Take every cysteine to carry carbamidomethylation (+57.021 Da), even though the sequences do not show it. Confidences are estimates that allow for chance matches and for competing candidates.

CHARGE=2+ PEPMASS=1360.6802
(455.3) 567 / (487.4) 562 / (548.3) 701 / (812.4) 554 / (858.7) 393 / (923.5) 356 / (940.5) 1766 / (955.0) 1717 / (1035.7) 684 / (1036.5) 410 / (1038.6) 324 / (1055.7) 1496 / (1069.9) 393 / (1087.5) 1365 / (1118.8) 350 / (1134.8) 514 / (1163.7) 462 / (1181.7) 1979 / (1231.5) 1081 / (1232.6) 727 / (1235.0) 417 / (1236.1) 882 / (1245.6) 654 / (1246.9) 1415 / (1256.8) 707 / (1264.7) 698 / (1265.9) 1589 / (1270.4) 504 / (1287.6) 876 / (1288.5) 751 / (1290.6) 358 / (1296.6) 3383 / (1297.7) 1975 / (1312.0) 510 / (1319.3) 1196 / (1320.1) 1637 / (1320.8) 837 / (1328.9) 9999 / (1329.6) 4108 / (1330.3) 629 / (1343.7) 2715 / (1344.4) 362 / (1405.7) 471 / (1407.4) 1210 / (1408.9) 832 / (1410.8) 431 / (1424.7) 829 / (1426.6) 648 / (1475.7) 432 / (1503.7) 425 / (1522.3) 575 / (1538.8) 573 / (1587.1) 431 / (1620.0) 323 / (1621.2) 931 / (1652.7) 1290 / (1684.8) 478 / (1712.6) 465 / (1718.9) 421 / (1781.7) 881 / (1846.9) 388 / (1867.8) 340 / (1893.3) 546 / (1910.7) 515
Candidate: KLNVVEQEKIDQLM[+15.9949]IEMDGTENK, strong; else KLNVVEQEKIDQLMIEM[+15.9949]DGTENK, very weak
The peaks do not settle the modification site.
Formula: C114H194N30O42S2; Calculated mass: 2719.3408 Da; Precursor error: +1.8 ppm; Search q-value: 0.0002; Observed mass: 2719.346 Da; Residues the ladder does not order: K1-V4, V5-E8, D11-Q12, L13-M14, I15-D18, G19-K23
Ion assignments (top candidate):
- b(4), 455.3
- y(5), 548.3
- b(8)-NH3, 923.5
- b(8), 940.5
- y(9), 1036.5
- b(18)++, 1087.5
- b(10)-H2O, 1163.7
- b(10), 1181.7
- b(22)++ or y(22)-H2O++, 1287.6
- y(11), 1296.6
- y(11) 13C, 1297.7
- y(12) or b(12), 1424.7
- y(14), 1652.7
- b(14), 1684.8

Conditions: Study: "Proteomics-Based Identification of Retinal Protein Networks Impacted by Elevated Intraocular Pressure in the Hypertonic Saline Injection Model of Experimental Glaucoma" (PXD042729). Source species: Rattus norvegicus. Experimental condition: strain: Brown Norway; material: retina. Proteins were cut into peptides with trypsin. Acquisition was done on LTQ Orbitrap Velos. The fragment scans are low resolution (about ±0.5 m/z).